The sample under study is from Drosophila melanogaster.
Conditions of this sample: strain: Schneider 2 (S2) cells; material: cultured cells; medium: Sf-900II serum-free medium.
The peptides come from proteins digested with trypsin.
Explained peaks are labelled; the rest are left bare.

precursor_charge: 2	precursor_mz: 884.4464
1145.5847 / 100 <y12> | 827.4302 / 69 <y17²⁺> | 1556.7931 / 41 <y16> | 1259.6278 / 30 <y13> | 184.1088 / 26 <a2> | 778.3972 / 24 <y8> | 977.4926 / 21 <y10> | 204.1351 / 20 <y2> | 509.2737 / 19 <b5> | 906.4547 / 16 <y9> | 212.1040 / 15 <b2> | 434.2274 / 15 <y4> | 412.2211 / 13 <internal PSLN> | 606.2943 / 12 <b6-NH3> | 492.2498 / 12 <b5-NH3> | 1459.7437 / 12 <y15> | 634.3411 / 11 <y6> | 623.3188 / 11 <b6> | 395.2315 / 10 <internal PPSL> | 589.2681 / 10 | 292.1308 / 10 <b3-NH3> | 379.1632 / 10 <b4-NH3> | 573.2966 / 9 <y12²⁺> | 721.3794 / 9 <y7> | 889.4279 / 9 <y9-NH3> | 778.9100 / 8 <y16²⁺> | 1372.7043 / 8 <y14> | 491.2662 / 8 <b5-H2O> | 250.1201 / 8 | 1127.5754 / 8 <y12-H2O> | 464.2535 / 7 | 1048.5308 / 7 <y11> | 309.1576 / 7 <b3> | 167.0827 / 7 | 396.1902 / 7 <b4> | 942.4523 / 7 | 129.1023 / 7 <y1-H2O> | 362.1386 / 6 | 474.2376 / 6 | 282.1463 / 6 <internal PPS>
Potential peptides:
  NPPSLNPAAQGSSLTEGK (99%)
Modified residues: none
Theoretical neutral mass: 1766.8799 Da
Residues the ladder does not order: S13-L14, T15-E16, G17-K18